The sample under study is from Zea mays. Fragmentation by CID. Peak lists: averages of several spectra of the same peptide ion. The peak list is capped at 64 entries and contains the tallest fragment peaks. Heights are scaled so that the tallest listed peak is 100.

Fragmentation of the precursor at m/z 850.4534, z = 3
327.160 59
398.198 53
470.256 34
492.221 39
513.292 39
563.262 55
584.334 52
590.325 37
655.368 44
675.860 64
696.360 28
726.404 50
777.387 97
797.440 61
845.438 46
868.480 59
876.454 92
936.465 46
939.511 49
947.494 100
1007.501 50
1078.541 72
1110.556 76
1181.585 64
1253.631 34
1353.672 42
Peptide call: LLQSAAAAAAAASVTAAYAVITATDEK
Match probability: 0.99
Modifications: none
Stretches of unproven order: L1-A5, A12-V14, T15-A16, I21-T22, T24-K27
Annotation:
327.160 59 n/a
398.198 53 n/a
470.256 34 n/a
492.221 39 y4
513.292 39 b5
563.262 55 y5
584.334 52 b6
590.325 37 n/a
655.368 44 b7
675.860 64 n/a
696.360 28 n/a
726.404 50 b8
777.387 97 y7
797.440 61 b9
845.438 46 n/a
868.480 59 b10
876.454 92 y8
936.465 46 n/a
939.511 49 b11
947.494 100 y9
1007.501 50 n/a
1078.541 72 n/a
1110.556 76 y10
1181.585 64 y11
1253.631 34 n/a
1353.672 42 y13